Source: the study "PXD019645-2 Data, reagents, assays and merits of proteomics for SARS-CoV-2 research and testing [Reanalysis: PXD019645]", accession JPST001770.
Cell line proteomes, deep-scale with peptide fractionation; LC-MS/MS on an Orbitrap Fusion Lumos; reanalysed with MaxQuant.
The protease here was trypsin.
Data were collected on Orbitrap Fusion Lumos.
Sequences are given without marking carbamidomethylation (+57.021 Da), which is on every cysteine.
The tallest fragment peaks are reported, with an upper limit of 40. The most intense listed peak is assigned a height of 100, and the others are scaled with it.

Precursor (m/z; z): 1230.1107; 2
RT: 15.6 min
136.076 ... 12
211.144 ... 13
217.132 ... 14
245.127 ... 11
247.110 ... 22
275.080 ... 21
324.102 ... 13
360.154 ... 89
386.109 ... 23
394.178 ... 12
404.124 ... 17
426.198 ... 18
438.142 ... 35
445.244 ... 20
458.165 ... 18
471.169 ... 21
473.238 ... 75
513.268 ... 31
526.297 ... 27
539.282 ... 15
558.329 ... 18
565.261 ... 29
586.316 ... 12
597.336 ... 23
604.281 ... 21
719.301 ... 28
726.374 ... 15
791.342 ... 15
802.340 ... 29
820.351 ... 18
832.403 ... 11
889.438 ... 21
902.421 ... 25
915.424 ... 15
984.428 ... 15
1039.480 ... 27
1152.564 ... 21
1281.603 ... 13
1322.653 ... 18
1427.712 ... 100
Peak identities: 136.076 -> Imm-Y | 211.144 -> b2 | 360.154 -> int PFD | 426.198 -> int PAEQ | 445.244 -> a4 | 473.238 -> b4 | 526.297 -> y4 | 539.282 -> int PAEQL | 558.329 -> a5 | 586.316 -> b5 | 597.336 -> y5 | 604.281 -> int PFDLM | 719.301 -> int PFDLMD | 726.374 -> y6 | 889.438 -> y7 | 915.424 -> b8-H2O | 1427.712 -> y12
Best match: IPFDLMDTVPAEQLYEAHLEK
Confidence: 90%
Modifications: none | Formula: C112H171N25O35S | Monoisotopic mass: 2458.2090 Da | Precursor mass error: -0.9 ppm | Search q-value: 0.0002 | Neutral mass: 2458.207 Da | Residues whose order the peaks leave open: I1-P2, F3-D4, M6-V9, P10-L14, H18-K21